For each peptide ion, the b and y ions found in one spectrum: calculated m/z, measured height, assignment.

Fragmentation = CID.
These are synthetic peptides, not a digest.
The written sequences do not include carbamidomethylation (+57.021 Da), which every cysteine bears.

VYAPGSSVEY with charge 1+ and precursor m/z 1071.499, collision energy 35
410.19,0.030 y3
431.23,0.020 b4
575.28,0.010 b6
662.31,0.020 b7
738.33,1.000 y7
761.38,0.080 b8
809.37,0.260 y8
890.43,0.110 b9

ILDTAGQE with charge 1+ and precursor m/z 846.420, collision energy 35
276.12,0.020 y2
333.14,0.040 y3
342.20,0.050 b3
404.18,0.090 y4
443.25,0.050 b4
505.23,0.170 y5
514.29,0.380 b5
571.31,0.150 b6
620.25,0.240 y6
699.37,1.000 b7
733.34,0.020 y7

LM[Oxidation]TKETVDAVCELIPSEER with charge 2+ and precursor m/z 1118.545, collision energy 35
433.20,0.012 y3
616.30,0.024 y10²⁺
617.29,1.000 y5
619.31,0.059 b5
651.82,0.012 y11²⁺
709.34,0.012 y12²⁺
720.36,0.012 b6
730.37,0.153 y6
753.86,0.024 b13²⁺
809.39,0.012 y14²⁺
810.40,0.024 b14²⁺
819.43,0.071 b7
843.46,0.106 y7
858.93,0.024 b15²⁺
873.91,0.024 y15²⁺
934.46,0.153 b8
937.96,0.047 y16²⁺
966.97,0.024 b17²⁺
972.50,0.094 y8
988.49,0.082 y17²⁺
1005.49,0.059 b9
1031.49,0.035 b18²⁺
1062.00,0.071 y18²⁺
1104.56,0.106 b10
1132.53,0.271 y9
1231.60,0.106 y10
1264.59,0.012 b11
1302.64,0.341 y11
1393.63,0.035 b12
1417.66,0.294 y12
1506.72,0.141 b13
1516.73,0.071 y13
1617.78,0.188 y14
1619.80,0.718 b14
1716.85,0.012 b15
1746.82,0.094 y15
1932.93,0.035 b17

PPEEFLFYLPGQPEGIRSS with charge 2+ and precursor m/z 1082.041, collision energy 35
324.16,0.030 b3
453.20,0.100 b4
462.27,0.010 y4
519.29,0.060 y5
600.27,0.070 b5
648.33,0.020 y6
713.35,0.110 b6
725.87,0.020 y13²⁺
745.38,0.230 y7
782.41,0.010 y14²⁺
860.42,0.120 b7
873.44,0.060 y8
920.47,0.010 y16²⁺
930.46,0.070 y9
984.99,0.010 y17²⁺
986.00,0.040 b17²⁺
1023.48,0.180 b8
1027.52,1.000 y10
1029.52,0.220 b18²⁺
1033.52,0.090 y18²⁺
1136.57,0.260 b9
1140.60,0.240 y11
1233.62,0.030 b10
1290.64,0.040 b11
1303.66,0.240 y12
1418.70,0.070 b12
1450.73,0.220 y13
1515.75,0.020 b13
1563.82,0.080 y14
1644.79,0.040 b14
1710.89,0.030 y15

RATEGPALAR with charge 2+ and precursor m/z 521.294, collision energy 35
175.12,0.270 y1
228.15,0.050 b2
246.16,0.050 y2
306.66,0.020 b6²⁺
329.19,0.060 b3
342.18,0.140 b7²⁺
359.24,0.030 y3
398.72,0.090 b8²⁺
407.72,0.030 y8²⁺
430.28,0.120 y4
434.24,0.080 b9²⁺
443.24,0.050 y9²⁺
458.24,0.700 b4
515.26,0.170 b5
527.33,0.080 y5
584.35,1.000 y6
612.31,0.020 b6
683.35,0.430 b7
713.39,0.080 y7
796.43,0.480 b8
814.44,0.220 y8
867.47,0.650 b9
885.48,0.440 y9